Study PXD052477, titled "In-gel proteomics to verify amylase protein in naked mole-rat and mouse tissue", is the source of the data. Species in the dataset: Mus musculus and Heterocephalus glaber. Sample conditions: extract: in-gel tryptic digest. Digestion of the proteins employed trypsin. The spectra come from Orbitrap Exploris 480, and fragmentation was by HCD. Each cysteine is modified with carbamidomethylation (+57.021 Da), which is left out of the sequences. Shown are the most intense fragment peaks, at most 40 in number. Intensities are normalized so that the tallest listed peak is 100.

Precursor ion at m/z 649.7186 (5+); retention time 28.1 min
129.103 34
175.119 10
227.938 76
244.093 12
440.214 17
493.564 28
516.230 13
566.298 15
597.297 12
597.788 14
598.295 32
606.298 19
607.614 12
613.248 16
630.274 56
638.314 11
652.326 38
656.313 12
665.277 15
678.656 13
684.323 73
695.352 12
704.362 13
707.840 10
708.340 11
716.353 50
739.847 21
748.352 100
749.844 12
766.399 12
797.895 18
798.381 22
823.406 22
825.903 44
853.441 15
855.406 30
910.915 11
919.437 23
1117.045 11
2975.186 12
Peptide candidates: {"[+42.0106]-SKEENPASKPTPVQDVQGDGRWM[+15.9949]SLHHR": "90%"}
Theoretical neutral mass: 3243.5480 Da
Share of listed intensity explained: 71%
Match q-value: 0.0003
Taxon: Heterocephalus glaber
Measured neutral mass: 3243.557 Da
Peak annotations: 175.119 = y1 | 598.295 = y9^2 | 684.323 = y11^2 | 748.352 = y12^2 | 797.895 = y13^2 | 855.406 = y14^2 | 919.437 = y15^2 | 678.656 = y17^3 | 516.230 = b4 | 630.274 = b5 | 606.298 = b11^2 | 704.362 = b13^2 | 825.903 = b15^2 | 566.298 = y9-64^2 | 652.326 = y11-64^2 | 716.353 = y12-64^2 | 739.847 = y12-17^2 | 823.406 = y14-64^2 | 910.915 = y15-17^2 | 613.248 = b5-17 | 597.297 = b11-18^2 | 597.788 = b11-17^2 | 695.352 = b13-18^2 | 244.093 = internal-EN | 440.214 = internal-PVQD | 638.314 = internal-PTPVQD